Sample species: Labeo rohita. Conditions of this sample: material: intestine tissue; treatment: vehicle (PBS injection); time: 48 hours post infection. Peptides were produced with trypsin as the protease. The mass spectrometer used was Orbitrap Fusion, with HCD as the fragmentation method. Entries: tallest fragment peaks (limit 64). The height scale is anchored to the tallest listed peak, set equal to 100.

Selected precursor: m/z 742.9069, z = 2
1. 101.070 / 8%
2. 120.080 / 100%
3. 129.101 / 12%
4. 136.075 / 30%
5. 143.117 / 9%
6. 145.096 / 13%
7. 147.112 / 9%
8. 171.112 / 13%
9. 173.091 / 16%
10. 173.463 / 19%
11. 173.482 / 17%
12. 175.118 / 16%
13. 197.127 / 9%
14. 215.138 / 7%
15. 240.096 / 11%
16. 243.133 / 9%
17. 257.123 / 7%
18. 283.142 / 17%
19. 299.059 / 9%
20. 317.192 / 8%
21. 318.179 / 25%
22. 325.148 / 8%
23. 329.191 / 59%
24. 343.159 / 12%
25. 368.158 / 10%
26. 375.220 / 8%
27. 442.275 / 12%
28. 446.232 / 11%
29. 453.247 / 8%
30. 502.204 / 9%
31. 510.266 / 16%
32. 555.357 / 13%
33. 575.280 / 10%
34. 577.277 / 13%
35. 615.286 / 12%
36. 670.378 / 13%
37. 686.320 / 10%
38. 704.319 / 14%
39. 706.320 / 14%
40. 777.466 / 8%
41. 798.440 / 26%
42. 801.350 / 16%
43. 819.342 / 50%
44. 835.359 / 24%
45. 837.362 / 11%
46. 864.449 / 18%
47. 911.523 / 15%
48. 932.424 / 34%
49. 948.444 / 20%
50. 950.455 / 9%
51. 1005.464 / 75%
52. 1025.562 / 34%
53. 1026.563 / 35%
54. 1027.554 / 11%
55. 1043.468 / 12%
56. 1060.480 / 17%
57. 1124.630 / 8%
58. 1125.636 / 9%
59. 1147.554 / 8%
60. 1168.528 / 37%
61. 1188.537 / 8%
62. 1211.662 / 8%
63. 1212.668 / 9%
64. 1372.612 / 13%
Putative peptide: TATSVNIQDLLPGR
Probability correct: 99%
Intensity explained: 27%
Cleavages seen: 11 of 13
Precursor neutral mass: 1483.799 Da
Annotated peaks:
175.12	y1+ +R
329.19	y3+ +PG
442.28	y4+ +L
555.36	y5+ +L
670.38	y6+ +D
798.44	y7+ +Q
911.52	y8+ +I
1025.56	y9+ +N
1124.63	y10+ +V
1211.66	y11+ +S
173.09	b2+ +TA
343.16	b4-H2O+
145.10	a2+
101.07	Q immonium
1026.56	y9+ isotope
1125.64	y10+ isotope
1212.67	y11+ isotope
Apparently also in the isolation window: LGFYGLEESDLDK (2+, m/z 743.36): y1+ 147.11, b2+ 171.11, b3+ 318.18, y3+ 375.22, y5+ 577.28, y6+ 706.32, y7+ 835.36, y8+ 948.44, y9+ 1005.46, y10+ 1168.53, y12+ 1372.61